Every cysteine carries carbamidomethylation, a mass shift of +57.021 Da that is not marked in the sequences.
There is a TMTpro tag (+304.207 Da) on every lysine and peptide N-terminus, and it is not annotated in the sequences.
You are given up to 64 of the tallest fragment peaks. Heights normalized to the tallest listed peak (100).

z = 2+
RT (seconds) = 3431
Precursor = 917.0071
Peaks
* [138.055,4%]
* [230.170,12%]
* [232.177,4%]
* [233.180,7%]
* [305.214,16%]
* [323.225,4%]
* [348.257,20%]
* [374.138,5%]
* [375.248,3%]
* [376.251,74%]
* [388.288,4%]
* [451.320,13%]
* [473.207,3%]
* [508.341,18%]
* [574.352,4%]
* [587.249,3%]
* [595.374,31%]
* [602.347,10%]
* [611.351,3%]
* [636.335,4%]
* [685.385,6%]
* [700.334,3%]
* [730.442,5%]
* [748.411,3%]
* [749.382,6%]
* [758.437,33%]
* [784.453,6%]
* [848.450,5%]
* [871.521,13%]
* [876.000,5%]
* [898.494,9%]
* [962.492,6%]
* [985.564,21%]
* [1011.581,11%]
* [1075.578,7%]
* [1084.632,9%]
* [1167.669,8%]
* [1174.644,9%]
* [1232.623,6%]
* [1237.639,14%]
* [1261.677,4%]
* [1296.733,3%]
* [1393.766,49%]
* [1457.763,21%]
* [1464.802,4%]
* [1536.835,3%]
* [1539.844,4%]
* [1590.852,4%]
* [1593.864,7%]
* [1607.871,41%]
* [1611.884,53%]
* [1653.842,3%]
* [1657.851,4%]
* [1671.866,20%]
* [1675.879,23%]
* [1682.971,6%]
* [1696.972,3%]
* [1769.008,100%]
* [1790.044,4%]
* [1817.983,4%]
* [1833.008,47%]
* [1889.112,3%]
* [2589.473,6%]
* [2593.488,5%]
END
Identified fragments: y1 (451.320), y2 (508.341), y3 (595.374), y4 (758.437), y5 (871.521), y6 (985.564), y7 (1084.632), y10 (1457.763), b1 (376.251), b3 (602.347), b4 (749.382), b5 (848.450), b6 (962.492), b7 (1075.578), y8-CH4SO (1167.669), y10-CH4SO (1393.766), b4-CH4SO (685.385), b5-CH4SO (784.453), b6-CH4SO (898.494), b7-CH4SO (1011.581), b8-CH4SO (1174.644), b9-CH4SO (1261.677), a1 (348.257), a3 (574.352), precursor (1833.008), PEM[Oxidation] internal (374.138), PEM[Oxidation]V internal (473.207), PEM[Oxidation]VN internal (587.249), PEM[Oxidation]VNL internal (700.334), intact tag (305.214)
Potential peptides:
  APEM[Oxidation]VNLYSGK 0.99
Modifications: oxidation on M4
Molecular formula: C69[13C]14H135N15[15N]4O24S
Precursor error: -0.1 ppm
Measured neutral mass: 1832.000 Da

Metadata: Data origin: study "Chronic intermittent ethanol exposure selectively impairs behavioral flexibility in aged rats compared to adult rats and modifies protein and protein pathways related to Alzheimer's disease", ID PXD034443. This one is from Rattus norvegicus. The digest was prepared with trypsin. Instrument for these spectra: Q Exactive HF.